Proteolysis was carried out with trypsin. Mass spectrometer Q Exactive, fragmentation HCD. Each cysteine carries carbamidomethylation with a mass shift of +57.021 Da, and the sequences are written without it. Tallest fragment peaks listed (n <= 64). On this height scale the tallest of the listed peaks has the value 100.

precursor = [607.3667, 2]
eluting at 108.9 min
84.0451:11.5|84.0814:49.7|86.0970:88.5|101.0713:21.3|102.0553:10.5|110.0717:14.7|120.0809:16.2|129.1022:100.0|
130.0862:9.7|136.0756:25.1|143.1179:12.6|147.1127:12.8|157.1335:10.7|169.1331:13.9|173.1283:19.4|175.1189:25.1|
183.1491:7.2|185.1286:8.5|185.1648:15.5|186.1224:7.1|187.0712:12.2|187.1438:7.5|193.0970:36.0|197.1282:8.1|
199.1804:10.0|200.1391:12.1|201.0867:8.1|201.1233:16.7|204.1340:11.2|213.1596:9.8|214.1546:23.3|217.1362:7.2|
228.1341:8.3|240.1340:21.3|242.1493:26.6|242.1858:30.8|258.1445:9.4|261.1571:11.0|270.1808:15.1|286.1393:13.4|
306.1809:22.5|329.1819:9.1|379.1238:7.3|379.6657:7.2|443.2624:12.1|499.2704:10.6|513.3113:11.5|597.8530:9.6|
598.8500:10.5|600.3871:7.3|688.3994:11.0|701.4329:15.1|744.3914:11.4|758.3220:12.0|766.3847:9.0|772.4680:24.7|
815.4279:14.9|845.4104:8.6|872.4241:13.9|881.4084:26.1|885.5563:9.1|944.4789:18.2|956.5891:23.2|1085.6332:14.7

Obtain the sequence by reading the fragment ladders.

Precursor (2+) at m/z 607.3667: neutral mass 1212.719 Da.

y ions: C-terminus first, starting mass water plus a proton (19.018):
y1 175.1189: +156.1011 = R
y ion 600.3871: +425.2682 = an unread stretch
y ion 701.4329: +101.0458 = T
y ion 772.4680: +71.0351 = A
y ion 885.5563: +113.0883 = L/I
y ion 956.5891: +71.0328 = A
y ion 1085.6332: +129.0441 = E
From the final y ion to the whole peptide (MH+): 128.09 = K

b series, N-terminal end first, starting from the mass of a proton (1.007):
b2 258.1445: +257.1372 = a gap (could be E + K, or R + T, in either order)
b3 329.1819: +71.0374 = A

Reading, N- to C-terminus: KEALAT[425.2682]R (unresolved stretches are given as masses). I and L are not distinguished.

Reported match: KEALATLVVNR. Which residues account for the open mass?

The gap of 425.2682 is LVVN, calculated 425.264.
Its calculated mass is 1212.719 Da, and the precursor gives 1212.719.

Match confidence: firm, 99%
Explained peaks:
  175.1189 y1+
  600.3871 y5+
  701.4329 y6+
  772.4680 y7+
  885.5563 y8+
  956.5891 y9+
  1085.6332 y10+
  258.1445 b2+
  329.1819 b3+
  240.1340 b2-H2O+
  598.8500 precursor-NH3++
  84.0451 immonium E-H2O
  84.0814 immonium K-NH3
  86.0970 immonium L/I
  102.0553 immonium E